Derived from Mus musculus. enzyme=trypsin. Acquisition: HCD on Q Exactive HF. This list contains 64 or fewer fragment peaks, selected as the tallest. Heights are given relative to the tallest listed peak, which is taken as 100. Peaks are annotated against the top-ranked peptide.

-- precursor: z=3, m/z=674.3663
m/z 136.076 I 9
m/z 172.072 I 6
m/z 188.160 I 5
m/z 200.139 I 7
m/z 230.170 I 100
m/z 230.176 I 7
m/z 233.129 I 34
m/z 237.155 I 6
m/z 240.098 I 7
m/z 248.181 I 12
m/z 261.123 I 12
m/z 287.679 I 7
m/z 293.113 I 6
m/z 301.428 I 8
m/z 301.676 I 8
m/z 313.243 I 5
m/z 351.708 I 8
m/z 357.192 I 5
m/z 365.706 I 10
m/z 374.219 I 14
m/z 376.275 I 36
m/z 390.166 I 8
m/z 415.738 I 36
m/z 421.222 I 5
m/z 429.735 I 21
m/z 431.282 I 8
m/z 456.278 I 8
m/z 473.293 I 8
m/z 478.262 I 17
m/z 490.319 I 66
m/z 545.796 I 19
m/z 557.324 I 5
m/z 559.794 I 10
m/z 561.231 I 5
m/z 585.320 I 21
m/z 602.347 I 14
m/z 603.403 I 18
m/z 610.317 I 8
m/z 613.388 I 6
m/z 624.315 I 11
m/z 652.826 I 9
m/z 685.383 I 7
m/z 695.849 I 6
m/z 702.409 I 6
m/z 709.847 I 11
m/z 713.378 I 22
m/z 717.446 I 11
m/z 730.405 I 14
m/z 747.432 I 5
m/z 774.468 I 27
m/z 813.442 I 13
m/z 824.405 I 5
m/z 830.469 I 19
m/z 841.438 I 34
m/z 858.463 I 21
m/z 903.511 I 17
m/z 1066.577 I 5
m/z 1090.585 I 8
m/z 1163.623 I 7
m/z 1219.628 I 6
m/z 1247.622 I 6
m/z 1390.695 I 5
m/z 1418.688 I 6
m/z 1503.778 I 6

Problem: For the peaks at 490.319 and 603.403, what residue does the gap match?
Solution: Taking the difference yields 113.084, in agreement with leucine or isoleucine (L/I), residue mass 113.084.

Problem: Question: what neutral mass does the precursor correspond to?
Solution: Multiplying (m/z − 1.00728) by 3 gives a neutral mass of 2020.077 Da.

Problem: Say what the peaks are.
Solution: 136.076: imm. Y, 172.072: int GN, 230.170: intact tag, 233.129: int PY-CO, 237.155: b_2++, 261.123: int PY, 293.113: int YE, 301.676: b_3++, 357.192: b_4-NH3++, 365.706: b_4++, 376.275: y_1+, 390.166: int PYE, 421.222: b_5-NH3++, 429.735: b_5++, 456.278: b_2-NH3+, 473.293: y_2-NH3+, 478.262: b_6++, 490.319: y_2+, 559.794: b_7++, 561.231: int PYEGN, 585.320: b_3-NH3+, 602.347: b_3+, 603.403: y_3+, 624.315: b_8++, 652.826: b_9++, 702.409: a_4+, 709.847: b_10++, 713.378: b_4-NH3+, 717.446: y_4+, 730.405: b_4+, 774.468: y_5+, 830.469: a_5+, 841.438: b_5-NH3+, 858.463: b_5+, 903.511: y_6+, 1066.577: y_7+, 1163.623: y_8+, 1219.628: a_8+, 1247.622: b_8+, 1390.695: a_10+, 1418.688: b_10+

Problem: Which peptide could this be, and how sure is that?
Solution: [+229.1629]-SREQQPYEGNINK[+229.1629] (prob. 0.99)